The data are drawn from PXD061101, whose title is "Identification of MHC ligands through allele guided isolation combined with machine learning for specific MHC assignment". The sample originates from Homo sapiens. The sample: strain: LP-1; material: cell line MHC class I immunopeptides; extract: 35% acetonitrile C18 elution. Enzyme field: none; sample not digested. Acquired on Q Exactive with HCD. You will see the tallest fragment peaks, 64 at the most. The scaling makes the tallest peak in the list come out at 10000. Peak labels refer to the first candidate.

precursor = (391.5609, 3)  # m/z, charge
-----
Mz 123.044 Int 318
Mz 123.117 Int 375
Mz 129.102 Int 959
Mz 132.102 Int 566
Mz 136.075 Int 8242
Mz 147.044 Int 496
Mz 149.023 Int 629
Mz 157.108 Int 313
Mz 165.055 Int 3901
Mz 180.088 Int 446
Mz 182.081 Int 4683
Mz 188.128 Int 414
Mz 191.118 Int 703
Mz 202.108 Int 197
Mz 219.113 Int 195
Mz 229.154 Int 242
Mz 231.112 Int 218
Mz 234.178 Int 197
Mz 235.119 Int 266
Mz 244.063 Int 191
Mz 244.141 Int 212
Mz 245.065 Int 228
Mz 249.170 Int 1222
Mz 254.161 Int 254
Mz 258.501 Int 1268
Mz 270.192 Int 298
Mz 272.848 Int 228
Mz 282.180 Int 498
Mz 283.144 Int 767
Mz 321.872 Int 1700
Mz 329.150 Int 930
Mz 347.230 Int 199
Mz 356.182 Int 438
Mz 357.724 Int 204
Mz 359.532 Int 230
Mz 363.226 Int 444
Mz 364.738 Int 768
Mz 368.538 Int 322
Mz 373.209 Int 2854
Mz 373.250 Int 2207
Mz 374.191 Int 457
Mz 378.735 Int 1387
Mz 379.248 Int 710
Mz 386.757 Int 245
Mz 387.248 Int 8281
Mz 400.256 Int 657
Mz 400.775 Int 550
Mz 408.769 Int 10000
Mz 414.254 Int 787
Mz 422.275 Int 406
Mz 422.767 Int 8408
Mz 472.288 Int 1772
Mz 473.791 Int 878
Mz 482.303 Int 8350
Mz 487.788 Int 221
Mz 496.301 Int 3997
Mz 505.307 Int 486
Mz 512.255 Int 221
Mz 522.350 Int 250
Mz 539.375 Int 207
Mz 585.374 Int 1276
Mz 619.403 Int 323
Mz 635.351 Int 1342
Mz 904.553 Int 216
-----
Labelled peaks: 182.081 y1 +Y | 329.150 y2 +F | 270.192 b2 +RL | 539.375 b4 +LR | 387.248 b6++ +PH | 422.767 b7++ +A | 496.301 b8++ +F | 522.350 b4-NH3 | 619.403 b5-NH3 | 378.735 b6-NH3++ | 414.254 b7-NH3++ | 487.788 b8-NH3++ | 191.118 internal AF-CO | 219.113 internal AF | 235.119 internal PH | 254.161 internal RP | 136.075 Imm-Y
Best candidate: RLLRPHAFY (prob. 99%)
Mods: none
Mass error: -0.5 ppm
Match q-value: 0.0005
From protein: Nuclear factor of activated T-cells, cytoplasmic 1 (NFATC1, O95644)
Location: 484-492
Observed mass: 1171.661 Da
Residues the ladder does not order: R1-L2, L3-R4, P5-H6